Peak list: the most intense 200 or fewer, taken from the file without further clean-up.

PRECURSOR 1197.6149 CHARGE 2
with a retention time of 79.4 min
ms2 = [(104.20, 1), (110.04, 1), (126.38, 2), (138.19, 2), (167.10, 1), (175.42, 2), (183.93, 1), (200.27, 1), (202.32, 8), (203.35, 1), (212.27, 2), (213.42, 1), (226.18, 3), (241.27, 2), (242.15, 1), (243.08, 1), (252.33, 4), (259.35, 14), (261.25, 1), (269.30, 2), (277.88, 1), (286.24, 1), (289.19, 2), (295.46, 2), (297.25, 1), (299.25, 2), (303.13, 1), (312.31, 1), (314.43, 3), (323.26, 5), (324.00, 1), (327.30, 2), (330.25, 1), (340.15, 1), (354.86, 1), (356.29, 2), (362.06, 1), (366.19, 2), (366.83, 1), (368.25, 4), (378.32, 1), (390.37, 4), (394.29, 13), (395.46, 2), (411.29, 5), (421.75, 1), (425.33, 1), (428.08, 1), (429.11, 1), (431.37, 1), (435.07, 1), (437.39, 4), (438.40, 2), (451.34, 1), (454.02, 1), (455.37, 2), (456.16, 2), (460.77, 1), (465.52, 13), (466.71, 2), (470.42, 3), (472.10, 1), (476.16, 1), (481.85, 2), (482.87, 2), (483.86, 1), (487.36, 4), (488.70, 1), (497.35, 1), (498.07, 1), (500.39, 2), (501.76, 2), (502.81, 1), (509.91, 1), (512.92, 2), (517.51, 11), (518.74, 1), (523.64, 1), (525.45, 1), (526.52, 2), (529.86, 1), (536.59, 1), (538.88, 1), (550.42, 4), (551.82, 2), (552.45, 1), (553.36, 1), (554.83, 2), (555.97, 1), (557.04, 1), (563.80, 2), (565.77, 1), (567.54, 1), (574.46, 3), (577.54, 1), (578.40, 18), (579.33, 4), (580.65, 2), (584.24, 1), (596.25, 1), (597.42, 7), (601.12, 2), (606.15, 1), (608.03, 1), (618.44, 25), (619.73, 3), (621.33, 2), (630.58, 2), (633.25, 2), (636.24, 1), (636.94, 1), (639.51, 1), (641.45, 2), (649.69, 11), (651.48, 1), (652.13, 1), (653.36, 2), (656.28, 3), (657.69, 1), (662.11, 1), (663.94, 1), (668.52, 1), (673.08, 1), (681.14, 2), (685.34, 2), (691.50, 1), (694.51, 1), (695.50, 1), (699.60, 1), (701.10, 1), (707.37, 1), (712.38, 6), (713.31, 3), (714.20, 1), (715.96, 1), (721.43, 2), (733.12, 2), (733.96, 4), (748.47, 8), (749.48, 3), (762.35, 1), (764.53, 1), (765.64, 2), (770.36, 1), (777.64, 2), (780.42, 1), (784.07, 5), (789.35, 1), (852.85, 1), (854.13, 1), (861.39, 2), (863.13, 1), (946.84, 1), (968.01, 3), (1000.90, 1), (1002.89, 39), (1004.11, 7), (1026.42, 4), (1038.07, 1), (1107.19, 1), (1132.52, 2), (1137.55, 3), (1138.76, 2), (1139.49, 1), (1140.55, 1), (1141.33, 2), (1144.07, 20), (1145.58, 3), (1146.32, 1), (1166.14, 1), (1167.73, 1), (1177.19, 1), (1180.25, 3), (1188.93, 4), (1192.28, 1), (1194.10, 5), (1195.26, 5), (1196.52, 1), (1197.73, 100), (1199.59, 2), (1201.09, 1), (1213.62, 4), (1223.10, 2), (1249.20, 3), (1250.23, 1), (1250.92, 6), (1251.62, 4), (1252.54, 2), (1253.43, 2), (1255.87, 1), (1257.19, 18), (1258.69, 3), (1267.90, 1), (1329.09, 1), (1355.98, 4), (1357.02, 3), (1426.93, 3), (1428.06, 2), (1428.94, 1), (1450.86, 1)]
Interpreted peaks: none made
Best candidate: not identified
Measured neutral mass: 2393.215 Da

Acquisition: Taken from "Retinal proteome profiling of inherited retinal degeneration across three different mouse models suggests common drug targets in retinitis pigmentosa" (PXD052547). Material from Mus musculus was analysed. Recorded for this sample: material: retina; genotype: RhoP23H/WT heterozygous; health: retinitis pigmentosa model (autosomal dominant). The protein sample was treated with trypsin for digestion. Spectra were recorded on Orbitrap Fusion Lumos using HCD fragmentation. Fragment tolerance: 0.5 m/z.